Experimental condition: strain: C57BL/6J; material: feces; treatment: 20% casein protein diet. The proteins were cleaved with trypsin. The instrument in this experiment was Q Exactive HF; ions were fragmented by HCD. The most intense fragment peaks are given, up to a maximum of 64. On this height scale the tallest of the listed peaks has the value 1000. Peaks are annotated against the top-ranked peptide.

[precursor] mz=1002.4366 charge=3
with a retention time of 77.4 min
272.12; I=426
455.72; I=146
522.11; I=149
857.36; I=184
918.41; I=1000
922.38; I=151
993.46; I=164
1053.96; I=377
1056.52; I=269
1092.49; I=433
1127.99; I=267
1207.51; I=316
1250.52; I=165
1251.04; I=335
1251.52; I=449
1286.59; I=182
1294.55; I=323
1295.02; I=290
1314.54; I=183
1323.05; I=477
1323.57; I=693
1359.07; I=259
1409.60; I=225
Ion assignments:
mz,ion
272.12,b3-H2O
918.41,y16(2+)
1053.96,y19(2+)
1092.49,y10
1207.51,y11
1251.04,y22(2+)
1294.55,y23(2+)
1314.54,y24-NH3(2+)
1323.05,y24(2+)
Rank 1: STTAGSSC(+57.02)FGVDPNRNFDAGWC(+57.02)EVGASR
Conf.: 90%
Modified residues: carbamidomethylation on C8 and carbamidomethylation on C22
Chemical formula: C124H185N39O45S2
Theoretical neutral mass: 3004.2828 Da
Intensity explained: 52%
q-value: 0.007
Precursor neutral mass: 3004.288 Da